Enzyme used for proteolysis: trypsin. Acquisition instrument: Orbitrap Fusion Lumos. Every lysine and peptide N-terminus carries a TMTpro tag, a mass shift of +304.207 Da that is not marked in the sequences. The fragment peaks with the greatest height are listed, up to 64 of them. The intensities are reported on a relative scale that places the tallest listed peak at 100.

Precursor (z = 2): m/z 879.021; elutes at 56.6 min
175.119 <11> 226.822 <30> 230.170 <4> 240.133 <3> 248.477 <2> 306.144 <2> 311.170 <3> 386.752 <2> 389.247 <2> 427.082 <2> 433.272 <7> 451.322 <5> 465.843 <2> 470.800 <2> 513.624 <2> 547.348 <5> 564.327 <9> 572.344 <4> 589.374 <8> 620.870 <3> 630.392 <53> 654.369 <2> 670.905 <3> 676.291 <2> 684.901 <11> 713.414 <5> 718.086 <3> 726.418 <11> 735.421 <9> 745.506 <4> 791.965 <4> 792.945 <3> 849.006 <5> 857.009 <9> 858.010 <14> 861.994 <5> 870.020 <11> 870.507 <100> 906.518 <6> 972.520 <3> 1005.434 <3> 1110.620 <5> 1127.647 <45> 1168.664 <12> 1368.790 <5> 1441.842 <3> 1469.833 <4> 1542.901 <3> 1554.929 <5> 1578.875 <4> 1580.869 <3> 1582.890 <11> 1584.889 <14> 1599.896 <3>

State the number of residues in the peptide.
Peptide length = 12 residues.

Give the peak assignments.
175.119: y1, 311.170: int. PVN, 389.247: y3, 433.272: b1, 564.327: b7 2+, 572.344: b2-NH3, 589.374: b2, 620.870: b8 2+, 630.392: y5, 654.369: y11-NH3 2+, 684.901: b9 2+, 726.418: b10-H2O 2+, 735.421: b10 2+, 791.965: b11 2+, 870.020: p-H2O 2+, 870.507: p-NH3 2+, 1110.620: b7-NH3, 1127.647: b7, 1168.664: y10, 1368.790: b9, 1441.842: a10, 1469.833: b10

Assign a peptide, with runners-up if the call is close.
QRPVNLDLQTIR - high

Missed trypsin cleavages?
Zero missed sites.

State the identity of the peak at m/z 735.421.
Peak at m/z 735.421, assigned b10 2+: the first 10 residues (QRPVNLDLQT), charge 2+.

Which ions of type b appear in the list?
b1, b2, b7, b8, b9, b10 and b11.

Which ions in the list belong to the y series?
y1, y3, y5 and y10.